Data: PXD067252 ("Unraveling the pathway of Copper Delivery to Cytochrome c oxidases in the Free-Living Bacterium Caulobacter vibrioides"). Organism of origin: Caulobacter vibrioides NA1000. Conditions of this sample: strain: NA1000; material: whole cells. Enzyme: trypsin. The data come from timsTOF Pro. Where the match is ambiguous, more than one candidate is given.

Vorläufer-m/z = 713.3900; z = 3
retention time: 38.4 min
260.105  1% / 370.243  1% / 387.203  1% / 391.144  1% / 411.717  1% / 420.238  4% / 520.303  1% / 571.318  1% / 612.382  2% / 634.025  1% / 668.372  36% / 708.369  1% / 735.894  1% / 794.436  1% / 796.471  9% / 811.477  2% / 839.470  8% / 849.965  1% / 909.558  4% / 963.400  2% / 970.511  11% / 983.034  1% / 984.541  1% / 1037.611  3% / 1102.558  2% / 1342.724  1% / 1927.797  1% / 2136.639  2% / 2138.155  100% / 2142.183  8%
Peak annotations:
387.203 → y3 +PDR
571.318 → y5 +IA
668.372 → y6 +P
796.471 → y7 +K
909.558 → y8 +L
1037.611 → y9 +Q
839.470 → b7
420.238 → b7++
970.511 → b8 +M
735.894 → b12++
983.034 → y17-NH3++
811.477 → a7
2138.155 → p
370.243 → int. QLK
391.144 → int. QMM
Putative IDs:
1) RIEQLAQMMQLKPIAPDR 0.90
Modified residues: none
Elemental formula: C92H160N28O26S2
Theoretical neutral mass: 2137.1500 Da
Explained intensity: 87%
Bonds covered: 8 of 17
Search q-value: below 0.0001
From protein: Cell division protein FtsL (ftsL, A0A0H3CB25)
Residues: 75-92
Species: Caulobacter vibrioides
Precursor neutral mass: 2137.148 Da
Order not shown by the fragments: R1-Q7, I14-A15, P16-R18